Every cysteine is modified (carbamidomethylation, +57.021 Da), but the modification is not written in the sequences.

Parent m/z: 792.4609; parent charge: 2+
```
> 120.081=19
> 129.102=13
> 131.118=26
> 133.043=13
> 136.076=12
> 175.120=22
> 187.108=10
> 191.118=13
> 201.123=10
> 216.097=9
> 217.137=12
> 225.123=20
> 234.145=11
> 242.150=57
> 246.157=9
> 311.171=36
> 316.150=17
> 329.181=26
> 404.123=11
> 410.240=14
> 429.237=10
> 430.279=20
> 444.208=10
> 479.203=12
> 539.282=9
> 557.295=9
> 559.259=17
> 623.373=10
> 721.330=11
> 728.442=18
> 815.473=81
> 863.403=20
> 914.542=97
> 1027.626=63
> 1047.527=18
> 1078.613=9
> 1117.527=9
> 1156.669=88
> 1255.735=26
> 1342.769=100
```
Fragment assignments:
175.120  y(1) +R
246.157  y(2) +A
430.279  y(4) +AL
728.442  y(7) +NAI
815.473  y(8) +S
914.542  y(9) +V
1027.626  y(10) +I
1156.669  y(11) +E
1255.735  y(12) +V
1342.769  y(13) +S
242.150  b(2) +IQ
329.181  b(3) +S
557.295  b(5) +VE
225.123  b(2)-NH3
311.171  b(3)-H2O
410.240  b(4)-H2O
539.282  b(5)-H2O
187.108  int. SV
216.097  int. QS
316.150  int. SVE
429.237  int. SVEI
444.208  int. QSVE
Potential peptides:
  IQSVEIVSNAIALAR [99%]
PTMs: none; Molecular formula: C69H122N20O22; Monoisotopic mass: 1582.9043 Da; Intensity explained: 75%; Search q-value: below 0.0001; Protein: Coproporphyrinogen-III oxidase (hemN_1, A0AAI8QFA6); Position in protein: 186-200; Species: Helicobacter cinaedi; Order not shown by the fragments: I1-Q2, N9-I11, A12-L13

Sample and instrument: Sample source (organism): Helicobacter cinaedi CCUG 18818 = ATCC BAA-847. Sample details: strain: ATCC BAA-847. Proteolysis: trypsin. Mass spectrometer: Q Exactive HF.